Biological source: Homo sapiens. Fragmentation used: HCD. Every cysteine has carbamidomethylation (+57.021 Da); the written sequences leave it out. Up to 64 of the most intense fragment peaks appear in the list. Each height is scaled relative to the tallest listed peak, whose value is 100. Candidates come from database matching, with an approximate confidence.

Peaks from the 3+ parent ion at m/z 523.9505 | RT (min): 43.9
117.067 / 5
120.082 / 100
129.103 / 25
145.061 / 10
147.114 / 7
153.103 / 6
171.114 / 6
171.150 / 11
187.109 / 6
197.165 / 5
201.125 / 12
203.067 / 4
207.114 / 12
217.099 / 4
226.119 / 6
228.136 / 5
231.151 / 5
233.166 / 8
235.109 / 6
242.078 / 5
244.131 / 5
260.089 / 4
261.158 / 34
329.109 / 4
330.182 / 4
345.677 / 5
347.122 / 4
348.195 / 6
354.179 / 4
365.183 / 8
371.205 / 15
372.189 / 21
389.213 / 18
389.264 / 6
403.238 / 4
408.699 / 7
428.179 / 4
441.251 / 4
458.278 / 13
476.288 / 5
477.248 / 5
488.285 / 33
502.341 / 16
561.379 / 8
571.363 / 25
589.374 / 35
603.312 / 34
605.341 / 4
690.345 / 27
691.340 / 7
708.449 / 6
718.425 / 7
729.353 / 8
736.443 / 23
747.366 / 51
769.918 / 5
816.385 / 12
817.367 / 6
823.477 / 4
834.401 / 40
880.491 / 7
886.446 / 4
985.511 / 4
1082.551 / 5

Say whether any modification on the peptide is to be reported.
None.

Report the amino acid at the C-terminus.
K, lysine.

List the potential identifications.
1) KLFLSFSGSDVQNK	0.99

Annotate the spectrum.
117.07 -> int SG-CO, 120.08 -> immonium F, 129.10 -> y1-H2O, 145.06 -> int SG, 147.11 -> y1, 201.13 -> int LS, 203.07 -> int SD, 207.11 -> int SF-CO, 217.10 -> int SF-H2O, 228.14 -> int VQ, 235.11 -> int SF, 242.08 -> int GSD-H2O, 244.13 -> y2-NH3, 260.09 -> int GSD, 261.16 -> y2, 330.18 -> int FLS-H2O, 345.68 -> y6²⁺, 347.12 -> int SGSD, 348.20 -> int FLS, 365.18 -> y7-H2O²⁺, 371.21 -> y3-H2O, 372.19 -> y3-NH3, 389.21 -> y3, 403.24 -> b7-H2O²⁺, 408.70 -> y8-H2O²⁺, 488.29 -> y4, 502.34 -> b4, 561.38 -> a5, 571.36 -> b5-H2O, 589.37 -> b5, 603.31 -> y5, 690.35 -> y6, 708.45 -> a6, 718.43 -> b6-H2O, 729.35 -> y7-H2O, 736.44 -> b6, 747.37 -> y7, 816.39 -> y8-H2O, 817.37 -> y8-NH3, 823.48 -> b7, 834.40 -> y8, 880.49 -> b8, 1082.55 -> b10